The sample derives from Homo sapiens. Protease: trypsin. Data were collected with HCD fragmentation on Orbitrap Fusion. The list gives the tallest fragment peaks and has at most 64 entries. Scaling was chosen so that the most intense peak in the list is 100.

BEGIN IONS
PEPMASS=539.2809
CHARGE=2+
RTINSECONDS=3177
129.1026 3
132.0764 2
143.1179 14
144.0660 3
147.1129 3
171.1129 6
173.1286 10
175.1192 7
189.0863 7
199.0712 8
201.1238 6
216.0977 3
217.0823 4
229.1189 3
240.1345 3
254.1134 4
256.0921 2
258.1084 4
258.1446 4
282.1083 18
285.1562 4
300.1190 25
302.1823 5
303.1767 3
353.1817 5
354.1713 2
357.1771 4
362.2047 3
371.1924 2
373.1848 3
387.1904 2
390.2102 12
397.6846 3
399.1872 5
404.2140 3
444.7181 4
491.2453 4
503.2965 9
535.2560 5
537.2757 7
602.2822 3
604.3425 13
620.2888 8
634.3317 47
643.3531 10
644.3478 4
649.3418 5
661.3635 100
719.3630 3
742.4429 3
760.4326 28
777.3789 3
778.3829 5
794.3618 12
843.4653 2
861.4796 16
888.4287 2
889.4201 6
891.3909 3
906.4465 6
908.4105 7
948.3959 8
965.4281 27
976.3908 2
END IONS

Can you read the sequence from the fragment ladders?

The precursor ion (m/z 539.2809, charge 2+) has a neutral mass of 1076.547 Da.

y series read C-terminus first; origin at water plus a proton (19.018):
y1 175.1192: +156.1014 = R
y2 303.1767: +128.0575 = Q
y3 390.2102: +87.0335 = S
y4 503.2965: +113.0863 = L/I
y5 604.3425: +101.0460 = T
y6 661.3635: +57.0210 = G
y7 760.4326: +99.0691 = V
y8 861.4796: +101.0470 = T
Last y -> MH+ (whole peptide): 216.07 = a gap, perhaps D + T, or E + S

Together the steps give (216.07 Da)TVGTLSQR, with each open stretch written as its mass. Leu and Ile weigh the same, so both are written L.

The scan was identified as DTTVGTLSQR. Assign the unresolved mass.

- DT: calculated 216.075, observed 216.07
Peptide mass: 1076.546 Da (calculated).

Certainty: 0.99
What each peak is: 661.3635 -> y(6); 760.4326 -> y(7); 300.1190 -> b(3)-H2O; 861.4796 -> y(8); 604.3425 -> y(5); 390.2102 -> y(3); 173.1286 -> int. TV-CO; 643.3531 -> y(6)-H2O; 503.2965 -> y(4); 199.0712 -> b(2)-H2O; 175.1192 -> y(1); 189.0863 -> a(2); 201.1238 -> int. TV; 399.1872 -> b(4)-H2O; 217.0823 -> b(2); 258.1446 -> int. TVG; 373.1848 -> y(3)-NH3; 240.1345 -> int. TVG-H2O; 216.0977 -> int. SQ; 303.1767 -> y(2); 843.4653 -> y(8)-H2O
Looks chimeric with: IGNC[Carbamidomethyl]PFSQR (2+), giving 171.1129 -> b(2); 285.1562 -> b(3); 537.2757 -> y(4); 634.3317 -> y(5); 794.3618 -> y(6); 908.4105 -> y(7); 965.4281 -> y(8)